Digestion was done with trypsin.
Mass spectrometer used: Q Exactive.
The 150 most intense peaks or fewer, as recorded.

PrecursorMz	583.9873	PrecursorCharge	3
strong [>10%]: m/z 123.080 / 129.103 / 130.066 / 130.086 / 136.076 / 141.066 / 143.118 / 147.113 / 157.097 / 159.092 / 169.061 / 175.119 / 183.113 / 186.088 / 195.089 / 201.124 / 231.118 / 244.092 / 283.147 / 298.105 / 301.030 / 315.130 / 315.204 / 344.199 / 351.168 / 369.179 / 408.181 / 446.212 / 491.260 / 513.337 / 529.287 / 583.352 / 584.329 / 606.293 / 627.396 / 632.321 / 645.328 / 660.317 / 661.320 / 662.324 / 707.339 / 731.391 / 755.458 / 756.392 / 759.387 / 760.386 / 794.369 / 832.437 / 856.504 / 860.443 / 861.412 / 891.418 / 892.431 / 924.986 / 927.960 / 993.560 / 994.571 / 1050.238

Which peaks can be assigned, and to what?
147.11 = y1 +K, 315.20 = y3 +PA, 627.40 = y6 +GRV, 755.46 = y7 +Q, 856.50 = y8 +T, 993.56 = y9 +H, 186.09 = b2 +AN, 315.13 = b3 +E, 129.10 = y1-H2O, 130.09 = y1-NH3, 201.12 = y2-NH3, 169.06 = b2-NH3, 298.11 = b3-NH3, 344.20 = internal-VML, 994.57 = y9 13C

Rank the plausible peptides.
ANEVMLVHTQGRVPAK
Estimated confidence: 0.99
Close rivals: -

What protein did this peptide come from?
Probable cytosol aminopeptidase (pepA, A0A0K2G6Y2), residues 60 to 75.

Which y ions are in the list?
y1, y3, y6, y7, y8 and y9.

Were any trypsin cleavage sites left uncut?
The sequence shows 1: after R12.